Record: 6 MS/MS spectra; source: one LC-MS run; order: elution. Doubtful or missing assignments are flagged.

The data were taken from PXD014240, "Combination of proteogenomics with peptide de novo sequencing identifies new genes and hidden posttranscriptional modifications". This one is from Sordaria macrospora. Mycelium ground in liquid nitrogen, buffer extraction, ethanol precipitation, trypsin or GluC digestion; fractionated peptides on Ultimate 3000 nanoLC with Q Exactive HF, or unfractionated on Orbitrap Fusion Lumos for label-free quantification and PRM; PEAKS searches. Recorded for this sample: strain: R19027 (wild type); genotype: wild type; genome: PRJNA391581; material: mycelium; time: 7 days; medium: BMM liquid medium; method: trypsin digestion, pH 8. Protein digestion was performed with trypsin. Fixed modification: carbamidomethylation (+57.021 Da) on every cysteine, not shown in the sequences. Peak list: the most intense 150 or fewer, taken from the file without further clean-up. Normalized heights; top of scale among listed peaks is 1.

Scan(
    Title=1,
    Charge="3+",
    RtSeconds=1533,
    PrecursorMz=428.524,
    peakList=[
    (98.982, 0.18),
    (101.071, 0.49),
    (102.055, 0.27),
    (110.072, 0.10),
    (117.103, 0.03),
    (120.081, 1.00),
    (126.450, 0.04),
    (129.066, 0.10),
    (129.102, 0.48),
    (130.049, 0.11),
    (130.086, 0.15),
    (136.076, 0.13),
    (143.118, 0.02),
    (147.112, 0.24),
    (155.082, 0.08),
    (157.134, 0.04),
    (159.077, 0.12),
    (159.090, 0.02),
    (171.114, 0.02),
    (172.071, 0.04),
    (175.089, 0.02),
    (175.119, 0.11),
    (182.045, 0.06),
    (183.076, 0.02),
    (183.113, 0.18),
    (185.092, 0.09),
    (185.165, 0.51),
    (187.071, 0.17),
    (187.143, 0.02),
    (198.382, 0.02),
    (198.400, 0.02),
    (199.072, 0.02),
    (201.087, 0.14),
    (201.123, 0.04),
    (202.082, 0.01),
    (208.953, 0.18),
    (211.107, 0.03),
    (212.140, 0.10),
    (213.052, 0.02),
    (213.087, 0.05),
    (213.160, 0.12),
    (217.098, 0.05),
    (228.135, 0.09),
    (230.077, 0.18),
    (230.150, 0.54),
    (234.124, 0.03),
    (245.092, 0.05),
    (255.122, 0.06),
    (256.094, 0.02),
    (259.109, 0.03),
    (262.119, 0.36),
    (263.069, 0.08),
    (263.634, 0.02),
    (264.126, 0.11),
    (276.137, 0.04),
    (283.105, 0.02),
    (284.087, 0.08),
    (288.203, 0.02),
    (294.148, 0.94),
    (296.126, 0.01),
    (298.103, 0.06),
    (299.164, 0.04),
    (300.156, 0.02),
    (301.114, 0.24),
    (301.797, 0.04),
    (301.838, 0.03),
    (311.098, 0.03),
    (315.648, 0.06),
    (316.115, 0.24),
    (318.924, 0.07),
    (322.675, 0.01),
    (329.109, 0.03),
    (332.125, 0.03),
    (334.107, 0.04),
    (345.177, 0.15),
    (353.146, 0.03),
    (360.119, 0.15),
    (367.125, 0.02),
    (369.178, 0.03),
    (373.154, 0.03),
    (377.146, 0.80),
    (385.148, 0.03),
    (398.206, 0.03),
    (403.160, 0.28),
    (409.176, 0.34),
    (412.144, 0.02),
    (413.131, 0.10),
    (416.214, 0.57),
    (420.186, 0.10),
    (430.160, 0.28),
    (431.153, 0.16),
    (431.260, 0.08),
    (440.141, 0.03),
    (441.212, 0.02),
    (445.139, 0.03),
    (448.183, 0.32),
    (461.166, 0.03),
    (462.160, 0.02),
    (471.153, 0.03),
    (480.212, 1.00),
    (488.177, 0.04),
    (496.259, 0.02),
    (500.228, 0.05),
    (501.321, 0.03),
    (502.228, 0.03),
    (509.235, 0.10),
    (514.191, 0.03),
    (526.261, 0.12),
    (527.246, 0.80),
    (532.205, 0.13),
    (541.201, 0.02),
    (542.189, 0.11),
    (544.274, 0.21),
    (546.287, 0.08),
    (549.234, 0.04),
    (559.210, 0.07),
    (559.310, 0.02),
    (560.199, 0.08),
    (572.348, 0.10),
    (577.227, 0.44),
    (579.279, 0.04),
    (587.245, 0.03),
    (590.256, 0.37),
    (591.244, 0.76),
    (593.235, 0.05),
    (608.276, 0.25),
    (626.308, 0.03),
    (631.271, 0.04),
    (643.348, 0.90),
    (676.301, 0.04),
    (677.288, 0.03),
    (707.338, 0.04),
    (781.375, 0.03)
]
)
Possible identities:
1. FNDAEVQADM(ox)K [firm]
Share of listed intensity explained: 64%; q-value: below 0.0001; Taxon: Sordaria macrospora; Neutral mass: 1282.550 Da; Order taken from the database: F1-N2
Peak annotations: 101.071 imm Q; 102.055 imm E; 120.081 imm F; 129.102 y1-18; 130.086 y1-17; 147.112 y1; 159.077 internal DA-28; 183.076 internal AE-18; 187.071 internal DA; 201.087 internal AE; 202.082 internal ND-28; 228.135 internal VQ; 230.077 internal ND; 230.150 y2-64; 234.124 a2; 245.092 b2-17; 262.119 b2; 263.069 internal DM(ox); 276.137 y2-18; 294.148 y2; 296.126 y5-17^2; 298.103 internal DAE-18; 300.156 internal AEV; 301.114 internal NDA; 316.115 internal DAE; 334.107 internal ADM(ox); 345.177 y3-64; 360.119 b3-17; 377.146 b3; 409.176 y3; 416.214 y4-64; 420.186 a4; 430.160 internal NDAE; 431.153 b4-17; 448.183 b4; 480.212 y4; 544.274 y5-64; 549.234 a5; 559.210 b5-18; 560.199 b5-17; 577.227 b5; 590.256 y5-18; 591.244 y5-17; 608.276 y5; 676.301 b6; 707.338 y6

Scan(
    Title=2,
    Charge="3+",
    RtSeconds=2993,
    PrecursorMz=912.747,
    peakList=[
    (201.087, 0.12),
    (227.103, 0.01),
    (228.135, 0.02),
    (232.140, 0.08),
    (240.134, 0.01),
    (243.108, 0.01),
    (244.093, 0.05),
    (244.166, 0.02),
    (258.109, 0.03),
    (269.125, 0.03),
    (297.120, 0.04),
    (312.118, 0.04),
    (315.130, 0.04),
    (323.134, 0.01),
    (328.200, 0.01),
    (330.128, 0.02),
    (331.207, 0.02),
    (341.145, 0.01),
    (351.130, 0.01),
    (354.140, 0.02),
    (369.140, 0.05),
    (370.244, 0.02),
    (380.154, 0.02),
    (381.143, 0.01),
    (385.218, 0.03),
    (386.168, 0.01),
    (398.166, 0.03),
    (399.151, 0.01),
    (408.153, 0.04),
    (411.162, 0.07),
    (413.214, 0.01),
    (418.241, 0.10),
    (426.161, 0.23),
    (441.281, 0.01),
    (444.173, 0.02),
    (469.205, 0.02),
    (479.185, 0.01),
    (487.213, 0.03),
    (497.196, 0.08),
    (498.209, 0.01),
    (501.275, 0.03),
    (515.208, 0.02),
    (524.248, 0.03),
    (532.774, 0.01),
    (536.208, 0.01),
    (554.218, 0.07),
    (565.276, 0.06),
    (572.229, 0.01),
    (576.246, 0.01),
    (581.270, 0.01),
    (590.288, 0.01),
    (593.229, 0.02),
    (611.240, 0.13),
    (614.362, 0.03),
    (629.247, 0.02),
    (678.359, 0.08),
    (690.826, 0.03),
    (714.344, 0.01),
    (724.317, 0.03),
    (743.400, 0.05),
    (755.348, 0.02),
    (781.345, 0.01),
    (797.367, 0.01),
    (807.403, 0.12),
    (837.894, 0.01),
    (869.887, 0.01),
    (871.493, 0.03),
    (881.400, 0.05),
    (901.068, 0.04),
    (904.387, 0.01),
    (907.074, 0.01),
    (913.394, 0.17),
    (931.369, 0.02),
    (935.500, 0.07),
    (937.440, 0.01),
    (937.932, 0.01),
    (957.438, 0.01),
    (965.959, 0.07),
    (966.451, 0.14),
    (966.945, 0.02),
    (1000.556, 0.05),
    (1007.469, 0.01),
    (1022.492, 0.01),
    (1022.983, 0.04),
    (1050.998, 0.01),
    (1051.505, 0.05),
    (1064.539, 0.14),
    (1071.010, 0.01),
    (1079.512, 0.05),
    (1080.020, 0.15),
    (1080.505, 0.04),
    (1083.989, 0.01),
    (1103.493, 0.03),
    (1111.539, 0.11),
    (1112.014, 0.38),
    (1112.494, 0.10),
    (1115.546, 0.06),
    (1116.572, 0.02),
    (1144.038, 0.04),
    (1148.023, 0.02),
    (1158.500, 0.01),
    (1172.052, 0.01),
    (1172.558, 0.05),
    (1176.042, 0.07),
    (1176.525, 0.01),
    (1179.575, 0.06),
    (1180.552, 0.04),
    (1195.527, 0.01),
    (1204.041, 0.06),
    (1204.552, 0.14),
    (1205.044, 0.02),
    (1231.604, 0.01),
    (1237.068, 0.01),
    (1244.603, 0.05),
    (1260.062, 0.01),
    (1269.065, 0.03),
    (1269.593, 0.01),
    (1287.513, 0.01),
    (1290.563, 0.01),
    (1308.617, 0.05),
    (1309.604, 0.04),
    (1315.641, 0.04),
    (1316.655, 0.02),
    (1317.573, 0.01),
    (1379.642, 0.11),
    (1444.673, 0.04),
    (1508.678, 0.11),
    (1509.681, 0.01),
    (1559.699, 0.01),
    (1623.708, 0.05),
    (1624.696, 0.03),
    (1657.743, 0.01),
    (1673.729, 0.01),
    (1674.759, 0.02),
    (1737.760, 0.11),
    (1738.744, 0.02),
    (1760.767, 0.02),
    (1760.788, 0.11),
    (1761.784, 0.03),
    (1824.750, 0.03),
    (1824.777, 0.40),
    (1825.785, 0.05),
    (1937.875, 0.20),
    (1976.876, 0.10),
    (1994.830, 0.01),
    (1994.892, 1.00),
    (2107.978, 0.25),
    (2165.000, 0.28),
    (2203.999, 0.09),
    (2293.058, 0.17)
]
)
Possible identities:
1. EAEGGAGGLGLSNDEAEDEKELM(ox)SVGR [firm]
Share of listed intensity explained: 65%; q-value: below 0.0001; Taxon: Sordaria macrospora; Neutral mass: 2735.219 Da; Order taken from the database: E1-A2, G26-R27
Peak annotations: 201.087 b2; 228.135 internal GGL; 232.140 y2; 243.108 internal GGAG; 244.093 internal EGG; 258.109 internal AEG; 312.118 b3-18; 315.130 internal AEGG; 330.128 b3; 331.207 y3; 369.140 b4-18; 418.241 y4; 426.161 b5-18; 444.173 b5; 487.213 a6; 497.196 b6-18; 501.275 y5-64; 515.208 b6; 532.774 y9^2; 554.218 b7-18; 565.276 y5; 572.229 b7; 590.288 y10^2; 611.240 b8-18; 614.362 y6-64; 629.247 b8; 678.359 y6; 724.317 b9-18; 743.400 y7-64; 781.345 b10-18; 807.403 y7; 871.493 y8-64; 904.387 y16-17^2; 907.074 precursor-17^3; 935.500 y8; 1064.539 y9; 1172.052 y24-64^2; 1179.575 y10; 1195.527 y24-17^2; 1204.041 y24^2; 1204.552 y24^2 M+1; 1205.044 y24^2 M+2; 1244.603 y11-64; 1260.062 y25-17^2; 1308.617 y11; 1315.641 y12-64; 1316.655 y12-64 M+1; 1379.642 y12; 1508.678 y13; 1509.681 y13 M+1; 1623.708 y14; 1737.760 y15; 1760.788 y16-64; 1761.784 y16-64 M+1; 1824.777 y16; 1825.785 y16 M+1; 1937.875 y17; 1976.876 y18-18; 1994.892 y18; 2107.978 y19; 2165.000 y20; 2203.999 y21-18; 2293.058 y22

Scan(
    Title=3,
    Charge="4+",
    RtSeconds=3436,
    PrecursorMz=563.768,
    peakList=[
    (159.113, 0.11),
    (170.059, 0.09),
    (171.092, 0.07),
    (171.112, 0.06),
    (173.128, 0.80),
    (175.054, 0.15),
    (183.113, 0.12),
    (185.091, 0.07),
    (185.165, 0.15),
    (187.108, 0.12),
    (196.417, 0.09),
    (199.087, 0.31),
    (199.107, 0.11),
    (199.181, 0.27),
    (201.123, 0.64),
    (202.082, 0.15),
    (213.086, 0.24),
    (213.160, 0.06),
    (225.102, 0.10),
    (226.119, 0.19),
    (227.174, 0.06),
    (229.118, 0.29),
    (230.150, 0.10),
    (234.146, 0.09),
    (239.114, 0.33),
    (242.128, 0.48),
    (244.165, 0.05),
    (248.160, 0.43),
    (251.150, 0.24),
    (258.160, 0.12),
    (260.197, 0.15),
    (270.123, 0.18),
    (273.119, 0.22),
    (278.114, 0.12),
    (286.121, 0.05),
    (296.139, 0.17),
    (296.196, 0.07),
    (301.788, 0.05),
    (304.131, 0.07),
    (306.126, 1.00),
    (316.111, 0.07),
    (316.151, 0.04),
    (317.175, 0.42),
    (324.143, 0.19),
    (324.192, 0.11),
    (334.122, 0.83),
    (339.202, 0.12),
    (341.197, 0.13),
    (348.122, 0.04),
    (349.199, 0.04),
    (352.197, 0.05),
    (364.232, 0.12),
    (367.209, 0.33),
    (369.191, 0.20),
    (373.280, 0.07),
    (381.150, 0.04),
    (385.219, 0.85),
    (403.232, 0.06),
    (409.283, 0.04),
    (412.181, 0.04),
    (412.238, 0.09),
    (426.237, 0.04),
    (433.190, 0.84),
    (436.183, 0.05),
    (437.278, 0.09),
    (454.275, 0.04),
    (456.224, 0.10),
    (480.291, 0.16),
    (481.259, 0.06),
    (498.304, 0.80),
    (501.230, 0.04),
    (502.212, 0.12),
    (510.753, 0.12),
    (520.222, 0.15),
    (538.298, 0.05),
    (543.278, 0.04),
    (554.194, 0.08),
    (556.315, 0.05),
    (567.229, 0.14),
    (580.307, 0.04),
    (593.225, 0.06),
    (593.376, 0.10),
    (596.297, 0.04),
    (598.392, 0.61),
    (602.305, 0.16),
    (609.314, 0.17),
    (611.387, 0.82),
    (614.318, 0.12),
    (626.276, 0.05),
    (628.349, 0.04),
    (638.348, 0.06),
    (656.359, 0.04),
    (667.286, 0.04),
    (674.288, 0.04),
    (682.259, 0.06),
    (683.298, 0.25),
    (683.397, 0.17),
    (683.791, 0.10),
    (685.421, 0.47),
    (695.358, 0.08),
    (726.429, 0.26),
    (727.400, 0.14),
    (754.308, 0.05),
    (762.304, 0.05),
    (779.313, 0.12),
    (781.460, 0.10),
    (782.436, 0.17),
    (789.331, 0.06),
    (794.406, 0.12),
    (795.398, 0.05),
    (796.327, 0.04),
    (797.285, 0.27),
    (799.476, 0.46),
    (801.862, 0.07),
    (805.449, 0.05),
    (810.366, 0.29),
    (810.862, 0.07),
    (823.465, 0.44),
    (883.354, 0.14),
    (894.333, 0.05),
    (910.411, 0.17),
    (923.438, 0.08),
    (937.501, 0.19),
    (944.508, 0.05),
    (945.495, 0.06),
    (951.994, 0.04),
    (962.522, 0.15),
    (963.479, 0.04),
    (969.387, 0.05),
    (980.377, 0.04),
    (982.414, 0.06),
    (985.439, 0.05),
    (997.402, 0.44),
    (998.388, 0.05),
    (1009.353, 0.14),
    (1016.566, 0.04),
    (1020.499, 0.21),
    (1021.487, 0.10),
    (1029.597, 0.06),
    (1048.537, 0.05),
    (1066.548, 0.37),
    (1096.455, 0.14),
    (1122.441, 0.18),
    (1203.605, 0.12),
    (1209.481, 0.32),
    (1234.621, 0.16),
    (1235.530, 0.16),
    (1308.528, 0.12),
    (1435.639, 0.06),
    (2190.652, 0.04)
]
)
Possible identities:
1. M(ox)WVSIDDWHENPDIIHTK [firm]
Share of listed intensity explained: 38%; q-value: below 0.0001; Taxon: Sordaria macrospora; Neutral mass: 2251.043 Da; Order taken from the database: M1-W2, P12-D13, T17-K18
Peak annotations: 230.150 y2-18; 248.160 y2; 270.123 b2-64; 306.126 a2; 316.111 b2-18; 316.151 internal SID; 334.122 b2; 352.197 internal IHT; 364.232 internal IIH; 367.209 y3-18; 369.191 b3-64; 381.150 internal HEN; 385.219 y3; 403.232 y7-18^2; 412.238 y7^2; 433.190 b3; 456.224 b4-64; 480.291 y4-18; 498.304 y4; 502.212 b4-18; 520.222 b4; 567.229 internal WHEN; 593.376 y5-18; 602.305 y10^2; 611.387 y5; 695.358 y11^2; 801.862 y13-17^2; 805.449 y7-18; 810.366 y13^2; 810.862 y13^2 M+1; 823.465 y7; 937.501 y8; 985.439 b8-64; 1048.537 y9-18; 1066.548 y9; 1203.605 y10
Likely co-fragmented peptide: EVIISGGAYNSPQILK, charge 3, m/z 563.65; its peaks: 229.118 b2; 260.197 y2; 373.280 y3; 598.392 y5; 656.359 b7; 685.421 y6; 727.400 b8; 962.522 y8

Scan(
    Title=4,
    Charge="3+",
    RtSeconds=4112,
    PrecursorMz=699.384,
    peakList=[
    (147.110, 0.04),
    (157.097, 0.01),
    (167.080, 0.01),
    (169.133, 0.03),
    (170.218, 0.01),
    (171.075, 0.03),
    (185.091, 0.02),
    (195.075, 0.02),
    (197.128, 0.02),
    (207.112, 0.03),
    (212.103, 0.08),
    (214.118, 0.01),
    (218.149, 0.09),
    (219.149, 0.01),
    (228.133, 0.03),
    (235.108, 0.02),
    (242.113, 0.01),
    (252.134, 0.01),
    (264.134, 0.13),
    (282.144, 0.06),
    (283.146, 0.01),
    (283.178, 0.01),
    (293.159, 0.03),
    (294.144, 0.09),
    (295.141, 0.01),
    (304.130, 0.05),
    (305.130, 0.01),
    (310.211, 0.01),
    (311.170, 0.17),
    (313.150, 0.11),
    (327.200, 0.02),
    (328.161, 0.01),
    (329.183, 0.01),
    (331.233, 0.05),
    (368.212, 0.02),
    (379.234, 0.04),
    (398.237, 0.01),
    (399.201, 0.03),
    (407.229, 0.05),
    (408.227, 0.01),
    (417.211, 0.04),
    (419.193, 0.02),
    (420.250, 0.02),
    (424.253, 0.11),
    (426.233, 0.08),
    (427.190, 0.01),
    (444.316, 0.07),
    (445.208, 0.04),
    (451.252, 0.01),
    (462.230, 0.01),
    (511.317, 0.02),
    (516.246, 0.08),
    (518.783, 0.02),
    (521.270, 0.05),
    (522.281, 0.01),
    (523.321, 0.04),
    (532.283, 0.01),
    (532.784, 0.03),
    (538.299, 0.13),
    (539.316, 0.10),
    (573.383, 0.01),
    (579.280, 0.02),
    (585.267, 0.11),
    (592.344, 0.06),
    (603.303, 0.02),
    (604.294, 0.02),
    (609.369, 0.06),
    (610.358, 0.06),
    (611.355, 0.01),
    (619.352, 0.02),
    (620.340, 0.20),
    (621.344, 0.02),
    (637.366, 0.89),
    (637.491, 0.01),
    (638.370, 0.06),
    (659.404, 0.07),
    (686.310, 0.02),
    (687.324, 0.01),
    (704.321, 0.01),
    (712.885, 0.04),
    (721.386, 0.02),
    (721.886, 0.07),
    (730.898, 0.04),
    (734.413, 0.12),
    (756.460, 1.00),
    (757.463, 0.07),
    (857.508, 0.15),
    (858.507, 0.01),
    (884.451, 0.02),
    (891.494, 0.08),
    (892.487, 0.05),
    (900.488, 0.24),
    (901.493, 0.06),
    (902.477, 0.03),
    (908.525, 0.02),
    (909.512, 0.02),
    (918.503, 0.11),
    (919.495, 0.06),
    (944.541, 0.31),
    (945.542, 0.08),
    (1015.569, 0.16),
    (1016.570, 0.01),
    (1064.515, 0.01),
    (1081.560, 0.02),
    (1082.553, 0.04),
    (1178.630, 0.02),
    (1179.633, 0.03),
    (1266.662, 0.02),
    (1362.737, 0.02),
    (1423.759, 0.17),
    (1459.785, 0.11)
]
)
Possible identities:
1. NPVLNVPPSYASTPSQLLAK [firm]
Share of listed intensity explained: 82%; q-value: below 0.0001; Taxon: Sordaria macrospora; Neutral mass: 2095.130 Da; Order taken from the database: N1-P2, P8-S9, S15-Q16
Peak annotations: 147.110 y1; 157.097 internal PS-28; 167.080 internal PS-18; 169.133 internal PV-28; 185.091 internal PS; 195.075 b2-17; 197.128 internal PV; 207.112 internal YA-28; 212.103 b2; 214.118 internal NV; 218.149 y2; 228.133 internal LN; 235.108 internal YA; 264.134 internal PPS-18; 282.144 internal PPS; 283.146 internal PPS M+1; 283.178 a3; 293.159 b3-18; 294.144 b3-17; 295.141 internal PSQ-18; 310.211 internal PVL; 311.170 b3; 313.150 internal PSQ; 327.200 internal VLN; 329.183 internal SQL; 331.233 y3; 407.229 b4-17; 419.193 internal PSYA; 420.250 y8-18^2; 424.253 b4; 426.233 internal PSQL; 444.316 y4; 445.208 internal PPSY; 516.246 internal PPSYA; 521.270 b5-17; 523.321 internal PVLNV; 538.299 b5; 539.316 internal PSQLL; 609.369 a6; 610.358 internal PSQLLA; 619.352 b6-18; 620.340 b6-17; 621.344 b6-17 M+1; 637.366 b6; 638.370 b6 M+1; 659.404 y6; 721.386 y14-18^2; 721.886 y14-17^2; 734.413 b7; 756.460 y7; 757.463 y7 M+1; 857.508 y8; 858.507 y8 M+1; 900.488 b9-18; 901.493 b9-18 M+1; 918.503 b9; 944.541 y9; 945.542 y9 M+1; 1015.569 y10; 1016.570 y10 M+1; 1081.560 b10; 1178.630 y11; 1179.633 y11 M+1; 1362.737 y13; 1459.785 y14

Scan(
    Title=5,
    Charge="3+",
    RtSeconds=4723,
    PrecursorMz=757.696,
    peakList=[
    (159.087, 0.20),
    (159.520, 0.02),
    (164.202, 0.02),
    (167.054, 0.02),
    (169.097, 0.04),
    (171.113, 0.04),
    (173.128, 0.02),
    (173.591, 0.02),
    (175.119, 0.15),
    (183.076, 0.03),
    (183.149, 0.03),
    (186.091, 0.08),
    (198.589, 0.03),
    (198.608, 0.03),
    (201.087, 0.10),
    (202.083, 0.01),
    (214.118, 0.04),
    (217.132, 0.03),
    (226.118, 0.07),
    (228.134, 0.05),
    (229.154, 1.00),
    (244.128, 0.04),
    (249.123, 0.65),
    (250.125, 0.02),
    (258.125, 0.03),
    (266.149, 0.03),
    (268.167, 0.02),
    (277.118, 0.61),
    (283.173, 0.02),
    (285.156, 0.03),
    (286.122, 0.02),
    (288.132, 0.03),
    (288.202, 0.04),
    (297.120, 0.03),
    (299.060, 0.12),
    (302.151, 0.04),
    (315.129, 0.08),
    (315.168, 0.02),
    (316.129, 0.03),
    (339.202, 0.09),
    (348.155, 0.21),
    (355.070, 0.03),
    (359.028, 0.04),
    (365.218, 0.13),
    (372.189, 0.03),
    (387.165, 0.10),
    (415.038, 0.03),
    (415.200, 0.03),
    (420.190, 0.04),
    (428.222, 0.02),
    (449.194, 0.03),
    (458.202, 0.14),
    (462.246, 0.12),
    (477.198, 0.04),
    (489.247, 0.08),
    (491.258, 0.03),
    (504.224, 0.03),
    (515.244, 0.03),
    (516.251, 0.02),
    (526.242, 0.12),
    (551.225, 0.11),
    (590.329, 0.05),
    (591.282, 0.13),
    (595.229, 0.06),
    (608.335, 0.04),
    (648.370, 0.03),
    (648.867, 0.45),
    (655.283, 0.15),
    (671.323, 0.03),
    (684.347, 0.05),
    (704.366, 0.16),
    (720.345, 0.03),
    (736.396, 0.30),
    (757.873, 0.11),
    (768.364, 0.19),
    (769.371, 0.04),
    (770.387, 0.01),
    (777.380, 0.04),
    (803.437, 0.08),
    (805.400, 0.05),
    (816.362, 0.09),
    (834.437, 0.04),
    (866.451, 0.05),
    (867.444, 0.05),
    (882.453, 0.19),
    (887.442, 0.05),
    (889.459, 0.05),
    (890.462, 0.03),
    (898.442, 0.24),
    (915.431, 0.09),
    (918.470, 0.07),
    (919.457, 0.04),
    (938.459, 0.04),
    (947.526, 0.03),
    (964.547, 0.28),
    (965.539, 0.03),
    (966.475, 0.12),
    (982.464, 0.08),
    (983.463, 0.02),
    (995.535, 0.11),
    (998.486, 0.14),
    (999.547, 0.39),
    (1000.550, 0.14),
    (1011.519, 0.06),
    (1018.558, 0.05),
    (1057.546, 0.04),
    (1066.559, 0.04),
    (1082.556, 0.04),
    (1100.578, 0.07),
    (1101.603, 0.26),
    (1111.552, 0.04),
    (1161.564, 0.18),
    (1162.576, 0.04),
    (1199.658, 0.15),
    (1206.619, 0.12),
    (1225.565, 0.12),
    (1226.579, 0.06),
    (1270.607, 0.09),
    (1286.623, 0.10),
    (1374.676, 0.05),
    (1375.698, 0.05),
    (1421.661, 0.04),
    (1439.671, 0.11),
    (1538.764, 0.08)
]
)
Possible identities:
1. FEAEWAVNVDKDVLEGFM(ox)R [firm]
Share of listed intensity explained: 26%; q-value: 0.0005; Taxon: Sordaria macrospora; Neutral mass: 2270.066 Da; Order taken from the database: F1-E2, W5-K11, G16-M18
Peak annotations: 175.119 y1; 249.123 a2; 250.125 a2 M+1; 277.118 b2; 285.156 internal AVN; 348.155 b3; 387.165 internal AEW; 458.202 internal AEWA; 462.246 y4-64; 477.198 b4; 526.242 y4; 655.283 y5; 768.364 y6; 769.371 y6 M+1; 803.437 y7-64; 867.444 y7; 918.470 y8-64; 966.475 b17-18^2; 982.464 y8; 983.463 y8 M+1; 1421.661 y12-17

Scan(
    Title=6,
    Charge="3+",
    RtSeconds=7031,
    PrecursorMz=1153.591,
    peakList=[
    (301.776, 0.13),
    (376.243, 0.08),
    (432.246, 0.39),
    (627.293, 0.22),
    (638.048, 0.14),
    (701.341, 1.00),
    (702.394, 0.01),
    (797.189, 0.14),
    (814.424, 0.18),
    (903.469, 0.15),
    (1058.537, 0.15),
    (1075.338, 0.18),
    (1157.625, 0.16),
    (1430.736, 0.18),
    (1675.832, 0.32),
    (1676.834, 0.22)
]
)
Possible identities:
1. DGIEVYSEDKLAELLPETDALVMILPGDPSTK [tentative]
Neutral mass: 3457.751 Da
Peak annotations: 432.246 y4; 627.293 internal PETDAL; 701.341 y7; 814.424 y8; 1058.537 y10; 1157.625 y11; 1675.832 b15; 1676.834 b15 M+1